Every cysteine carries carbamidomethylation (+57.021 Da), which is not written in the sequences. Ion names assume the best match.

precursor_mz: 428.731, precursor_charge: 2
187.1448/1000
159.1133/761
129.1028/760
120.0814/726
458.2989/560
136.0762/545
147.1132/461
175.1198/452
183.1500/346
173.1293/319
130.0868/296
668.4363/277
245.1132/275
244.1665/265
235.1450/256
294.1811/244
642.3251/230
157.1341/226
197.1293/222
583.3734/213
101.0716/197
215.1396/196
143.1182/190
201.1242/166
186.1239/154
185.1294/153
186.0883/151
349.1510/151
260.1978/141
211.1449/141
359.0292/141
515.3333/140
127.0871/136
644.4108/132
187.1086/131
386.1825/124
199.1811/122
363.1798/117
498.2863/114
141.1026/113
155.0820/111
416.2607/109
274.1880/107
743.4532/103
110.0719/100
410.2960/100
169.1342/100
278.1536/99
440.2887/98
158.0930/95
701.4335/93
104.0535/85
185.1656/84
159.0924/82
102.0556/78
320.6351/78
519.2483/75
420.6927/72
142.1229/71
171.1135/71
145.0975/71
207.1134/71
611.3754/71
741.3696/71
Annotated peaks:
147.1132  y(1) +K
294.1811  y(2) +F
642.3251  y(5) +ANY
215.1396  b(2) +TL
129.1028  y(1)-H2O
130.0868  y(1)-NH3
197.1293  b(2)-H2O
187.1448  a(2)
349.1510  internal-ANY
120.0814  imm(F)
136.0762  imm(Y)
Peptide call: TLANYFK
Confidence: 0.90
Molecular formula: C41H61N9O11; Cleavages seen: 3 of 6

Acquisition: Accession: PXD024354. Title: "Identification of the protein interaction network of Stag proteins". This one is from Homo sapiens. The proteins had been digested by trypsin. The instrument in this experiment was Q Exactive. Fragment peaks have been charge-reduced to 1+ wherever their charge could be determined.